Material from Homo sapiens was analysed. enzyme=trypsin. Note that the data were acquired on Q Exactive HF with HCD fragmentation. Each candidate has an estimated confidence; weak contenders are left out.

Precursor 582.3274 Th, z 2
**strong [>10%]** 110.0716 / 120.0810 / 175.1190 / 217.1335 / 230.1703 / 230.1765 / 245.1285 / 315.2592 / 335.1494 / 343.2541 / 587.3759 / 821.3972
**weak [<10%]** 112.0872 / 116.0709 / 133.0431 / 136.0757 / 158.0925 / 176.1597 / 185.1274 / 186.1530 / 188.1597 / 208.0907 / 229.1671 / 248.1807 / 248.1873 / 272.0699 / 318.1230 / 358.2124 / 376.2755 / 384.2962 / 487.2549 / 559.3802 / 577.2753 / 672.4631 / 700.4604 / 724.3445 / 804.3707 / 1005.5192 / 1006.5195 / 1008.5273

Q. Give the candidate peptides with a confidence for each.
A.
* [+229.1629]-IPFLEC[+57.0215]R	99%

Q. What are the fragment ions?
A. 112.0872 = Imm-R-NH3, 120.0810 = Imm-F, 133.0431 = Imm-C(cam), 158.0925 = y1-NH3+, 175.1190 = y1+, 217.1335 = int PF-CO, 230.1703 = tag ion, 245.1285 = int PF, 315.2592 = a1+, 318.1230 = y2-NH3+, 335.1494 = y2+, 343.2541 = b1+, 358.2124 = int PFL, 487.2549 = int PFLE, 559.3802 = a3+, 577.2753 = y4+, 587.3759 = b3+, 672.4631 = a4+, 700.4604 = b4+, 724.3445 = y5+, 804.3707 = y6-NH3+, 821.3972 = y6+

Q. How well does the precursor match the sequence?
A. Calc. m/z 582.3259, error +2.7 ppm.

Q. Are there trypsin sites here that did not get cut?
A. No site was missed.

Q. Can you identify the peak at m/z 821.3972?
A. m/z 821.3972 represents y6+, namely the last 6 residues (PFLECR), charge 1+.